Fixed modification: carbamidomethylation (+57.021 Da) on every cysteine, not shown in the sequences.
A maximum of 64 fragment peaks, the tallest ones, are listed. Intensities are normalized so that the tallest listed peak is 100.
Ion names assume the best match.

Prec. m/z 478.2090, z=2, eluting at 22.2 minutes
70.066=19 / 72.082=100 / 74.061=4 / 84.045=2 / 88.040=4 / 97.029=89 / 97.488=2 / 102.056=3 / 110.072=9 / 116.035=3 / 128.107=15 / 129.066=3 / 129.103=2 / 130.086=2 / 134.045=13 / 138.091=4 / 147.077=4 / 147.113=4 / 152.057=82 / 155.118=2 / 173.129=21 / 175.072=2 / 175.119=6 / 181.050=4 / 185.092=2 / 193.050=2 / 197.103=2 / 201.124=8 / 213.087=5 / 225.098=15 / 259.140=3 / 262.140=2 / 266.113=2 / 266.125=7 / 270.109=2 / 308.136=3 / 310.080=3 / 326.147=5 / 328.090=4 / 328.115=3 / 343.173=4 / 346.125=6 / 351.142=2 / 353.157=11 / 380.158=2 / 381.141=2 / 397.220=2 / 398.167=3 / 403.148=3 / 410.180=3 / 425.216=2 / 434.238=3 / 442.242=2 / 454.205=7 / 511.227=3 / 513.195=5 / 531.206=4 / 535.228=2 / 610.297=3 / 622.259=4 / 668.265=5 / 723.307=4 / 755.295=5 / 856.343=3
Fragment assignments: 70.066: P immonium, 72.082: V immonium, 74.061: T immonium, 84.045: Q-NH3 immonium, 88.040: D immonium, 110.072: H immonium, 116.035: y1-H2O, 134.045: y1, 173.129: a2, 201.124: b2, 270.109: internal GPD, 308.136: internal TSH-H2O, 326.147: internal TSH, 328.115: y3-H2O, 346.125: y3, 353.157: internal SHQ, 397.220: a4, 398.167: internal QGPD, 403.148: y4, 410.180: internal SHQG, 425.216: b4, 454.205: internal TSHQ, 513.195: y5-H2O, 531.206: y5, 610.297: b6, 668.265: y6, 755.295: y7, 856.343: y8
Likeliest peptide: VTSHQGPDD [very likely, 95%]
Elemental formula: C38H58N12O17
Matched intensity: 47%
Termini: one end was not made by the enzyme

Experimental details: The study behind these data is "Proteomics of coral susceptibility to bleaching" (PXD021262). Conditions of this sample: organism: Montipora capitata; material: coral tissue and skeletal matrix. Proteins were proteolysed with trypsin. The instrument was Q Exactive, and the fragmentation method was HCD.